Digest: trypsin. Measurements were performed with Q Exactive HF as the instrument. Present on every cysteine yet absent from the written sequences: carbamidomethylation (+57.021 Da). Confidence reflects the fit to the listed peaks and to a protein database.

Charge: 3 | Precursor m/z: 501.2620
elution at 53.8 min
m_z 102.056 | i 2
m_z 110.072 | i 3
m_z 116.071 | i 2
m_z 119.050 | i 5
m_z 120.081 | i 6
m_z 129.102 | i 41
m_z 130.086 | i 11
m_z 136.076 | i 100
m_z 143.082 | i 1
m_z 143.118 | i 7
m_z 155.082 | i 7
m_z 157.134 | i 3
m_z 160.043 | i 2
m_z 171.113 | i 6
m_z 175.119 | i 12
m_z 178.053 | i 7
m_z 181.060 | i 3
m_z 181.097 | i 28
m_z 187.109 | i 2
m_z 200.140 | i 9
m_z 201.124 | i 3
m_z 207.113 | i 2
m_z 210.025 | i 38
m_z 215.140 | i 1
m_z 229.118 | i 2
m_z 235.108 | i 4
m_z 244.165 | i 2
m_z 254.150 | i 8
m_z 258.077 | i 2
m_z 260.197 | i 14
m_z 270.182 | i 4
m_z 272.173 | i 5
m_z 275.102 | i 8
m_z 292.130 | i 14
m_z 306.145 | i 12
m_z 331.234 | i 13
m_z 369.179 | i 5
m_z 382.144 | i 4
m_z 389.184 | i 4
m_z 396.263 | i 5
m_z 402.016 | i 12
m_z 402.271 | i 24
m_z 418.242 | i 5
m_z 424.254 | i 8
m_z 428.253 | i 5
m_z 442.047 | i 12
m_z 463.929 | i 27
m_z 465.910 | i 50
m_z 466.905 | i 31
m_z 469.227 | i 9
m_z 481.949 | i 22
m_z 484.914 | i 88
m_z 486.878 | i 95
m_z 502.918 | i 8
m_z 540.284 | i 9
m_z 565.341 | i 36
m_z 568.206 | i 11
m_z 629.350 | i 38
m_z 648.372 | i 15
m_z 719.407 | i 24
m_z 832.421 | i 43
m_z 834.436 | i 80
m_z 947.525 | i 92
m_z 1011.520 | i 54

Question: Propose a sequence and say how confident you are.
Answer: YQAKLDAM[+15.9949]YAAIK
Confidence in the match: 0.99

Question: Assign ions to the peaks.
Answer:
129.102,y_1-H2O
130.086,y_1-NH3
136.076,immonium Y
260.197,y_2
275.102,b_2-NH3
292.130,b_2
306.145,int YAA
331.234,y_3
382.144,int AM[+15.9949]Y
402.271,y_4
428.253,int AKLD
469.227,b_8^2+
565.341,y_5
648.372,y_6-CH4SO
719.407,y_7-CH4SO
834.436,y_8-CH4SO
947.525,y_9-CH4SO
1011.520,y_9

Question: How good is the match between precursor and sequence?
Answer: Theory gives m/z 501.2622; the error is then -0.3 ppm.

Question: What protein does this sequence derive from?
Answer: Long-chain-fatty-acid--CoA ligase (CHLRE_13g566650v5, A0A2K3CZB0), residues 665 to 677.

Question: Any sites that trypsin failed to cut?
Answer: The chain stayed uncut after K4, which makes 1.